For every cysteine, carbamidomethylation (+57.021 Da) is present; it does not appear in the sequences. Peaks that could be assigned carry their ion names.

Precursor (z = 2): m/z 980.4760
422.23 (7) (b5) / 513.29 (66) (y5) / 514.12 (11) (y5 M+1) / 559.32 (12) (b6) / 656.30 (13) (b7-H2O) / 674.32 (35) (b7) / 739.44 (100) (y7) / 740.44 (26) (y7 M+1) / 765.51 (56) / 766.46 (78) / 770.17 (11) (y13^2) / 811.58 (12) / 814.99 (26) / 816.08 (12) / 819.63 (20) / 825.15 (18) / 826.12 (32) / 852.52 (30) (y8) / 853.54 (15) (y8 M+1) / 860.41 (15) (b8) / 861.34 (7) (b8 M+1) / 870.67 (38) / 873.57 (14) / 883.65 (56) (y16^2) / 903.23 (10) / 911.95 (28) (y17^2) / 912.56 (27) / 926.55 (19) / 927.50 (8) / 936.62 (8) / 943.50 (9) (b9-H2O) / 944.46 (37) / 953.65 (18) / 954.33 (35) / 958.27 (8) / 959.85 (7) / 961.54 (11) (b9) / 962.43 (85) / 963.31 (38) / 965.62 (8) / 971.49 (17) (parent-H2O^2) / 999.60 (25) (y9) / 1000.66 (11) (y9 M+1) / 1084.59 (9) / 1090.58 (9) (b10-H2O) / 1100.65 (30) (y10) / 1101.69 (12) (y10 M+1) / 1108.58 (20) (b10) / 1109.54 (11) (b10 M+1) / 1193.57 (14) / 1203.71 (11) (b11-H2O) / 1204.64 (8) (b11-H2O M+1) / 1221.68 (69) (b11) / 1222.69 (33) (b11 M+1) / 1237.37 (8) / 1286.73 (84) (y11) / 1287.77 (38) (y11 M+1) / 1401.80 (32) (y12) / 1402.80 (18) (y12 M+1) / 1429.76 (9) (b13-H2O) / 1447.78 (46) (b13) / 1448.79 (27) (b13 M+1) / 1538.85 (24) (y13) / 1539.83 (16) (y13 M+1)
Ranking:
  HGGGLHDWTFLPEPSPGR, probability 0.99
Modifications: none | Mass error: -0.7 ppm | Explained intensity: 61% | Backbone bonds with an ion: 10 of 17 | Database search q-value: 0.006 | Specificity: one end was not made by the enzyme

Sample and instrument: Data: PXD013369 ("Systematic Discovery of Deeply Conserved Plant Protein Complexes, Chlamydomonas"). Sample species: Chlamydomonas reinhardtii. Recorded for this sample: run type: fraction series; strain: UTEX 2337 (cell wall-less); material: whole cells; extract: nuclear extract (CelLytic PN kit); method: size exclusion fractionation (BioSep-SEC-s4000), Orbitrap Fusion; fraction: 27. Proteolytic enzyme: trypsin. Fragment masses are of low resolution, good to about 0.5 m/z.